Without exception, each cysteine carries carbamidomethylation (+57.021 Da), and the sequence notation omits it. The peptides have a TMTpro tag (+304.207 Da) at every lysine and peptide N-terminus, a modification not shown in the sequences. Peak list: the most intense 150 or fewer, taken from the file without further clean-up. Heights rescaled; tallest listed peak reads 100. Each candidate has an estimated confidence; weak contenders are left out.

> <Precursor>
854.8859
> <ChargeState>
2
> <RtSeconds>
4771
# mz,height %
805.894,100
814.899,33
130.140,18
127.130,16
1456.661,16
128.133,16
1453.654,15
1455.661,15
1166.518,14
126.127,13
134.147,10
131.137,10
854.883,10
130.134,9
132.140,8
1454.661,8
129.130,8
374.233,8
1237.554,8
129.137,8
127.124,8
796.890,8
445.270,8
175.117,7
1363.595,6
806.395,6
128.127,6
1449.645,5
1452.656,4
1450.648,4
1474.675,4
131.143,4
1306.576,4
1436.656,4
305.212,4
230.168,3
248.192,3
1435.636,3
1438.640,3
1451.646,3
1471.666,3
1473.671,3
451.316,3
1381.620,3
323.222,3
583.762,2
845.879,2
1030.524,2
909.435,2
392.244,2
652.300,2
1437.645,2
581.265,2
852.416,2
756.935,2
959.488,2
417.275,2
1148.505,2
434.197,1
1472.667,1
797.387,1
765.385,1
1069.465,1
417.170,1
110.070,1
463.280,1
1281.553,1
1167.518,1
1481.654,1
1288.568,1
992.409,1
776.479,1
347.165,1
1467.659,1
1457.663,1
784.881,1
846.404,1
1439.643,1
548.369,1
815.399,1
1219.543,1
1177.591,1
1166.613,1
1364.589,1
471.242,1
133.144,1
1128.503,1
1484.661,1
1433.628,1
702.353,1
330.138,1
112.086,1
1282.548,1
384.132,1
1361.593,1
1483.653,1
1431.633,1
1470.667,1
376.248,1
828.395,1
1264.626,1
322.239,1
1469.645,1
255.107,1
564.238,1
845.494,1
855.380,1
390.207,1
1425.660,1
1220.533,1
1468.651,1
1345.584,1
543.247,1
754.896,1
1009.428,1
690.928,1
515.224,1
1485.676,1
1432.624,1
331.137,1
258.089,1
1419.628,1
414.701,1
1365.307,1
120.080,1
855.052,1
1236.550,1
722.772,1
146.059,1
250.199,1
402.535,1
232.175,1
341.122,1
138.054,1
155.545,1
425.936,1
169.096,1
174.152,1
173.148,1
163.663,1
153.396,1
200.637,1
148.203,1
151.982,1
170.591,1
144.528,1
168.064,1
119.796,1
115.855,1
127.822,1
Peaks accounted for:
* 112.086 = imm R-NH3
* 120.080 = imm F
* 126.127 = tag reporter
* 127.124 = tag reporter
* 127.130 = tag reporter
* 128.127 = tag reporter
* 128.133 = tag reporter
* 129.130 = tag reporter
* 129.137 = tag reporter
* 130.134 = tag reporter
* 130.140 = tag reporter
* 131.137 = tag reporter
* 131.143 = tag reporter
* 132.140 = tag reporter
* 133.144 = tag reporter
* 134.147 = tag reporter
* 169.096 = int AP
* 175.117 = y1
* 258.089 = int PC
* 305.212 = whole tag
* 330.138 = y3-NH3
* 347.165 = y3
* 417.170 = y4-NH3
* 434.197 = y4
* 445.270 = b2-H3PO4
* 515.224 = int PCGSL
* 543.247 = b2
* 564.238 = y5-NH3
* 581.265 = y5
* 583.762 = y11++
* 652.300 = y6
* 702.353 = b4-H3PO4
* 765.385 = y7
* 805.894 = parent-H3PO4++
* 806.395 = parent-H3PO4++ iso1
* 845.879 = parent-H2O++
* 846.404 = b6-H3PO4
* 852.416 = y8
* 854.883 = parent++
* 855.380 = parent++ iso1
* 909.435 = y9
* 959.488 = b7-H3PO4
* 1030.524 = b8-H3PO4
* 1069.465 = y10
* 1128.503 = b8
* 1148.505 = y11-H2O
* 1166.518 = y11
* 1167.518 = y11 iso1
* 1177.591 = b9-H3PO4
* 1219.543 = y12-H2O
* 1237.554 = y12
* 1264.626 = b10-H3PO4
* 1419.628 = b11
Sequence: S[Phospho]APCGSLAFSGDR
Confidence: firm
Competing matches: none found
Molecular formula: C62[13C]7H111N18[15N]2O26PS
Precursor mass error: -2.3 ppm
Explained intensity: 60%
Bond coverage: 12 of 12

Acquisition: Phosphoproteomics runs (pSer/pThr/pTyr) of TMT-labelled multiplexed samples, acquired in several TMT batches, each fractionated before LC-MS. The sample: fraction: 6. The peptides come from proteins digested with trypsin. Frag. method: HCD.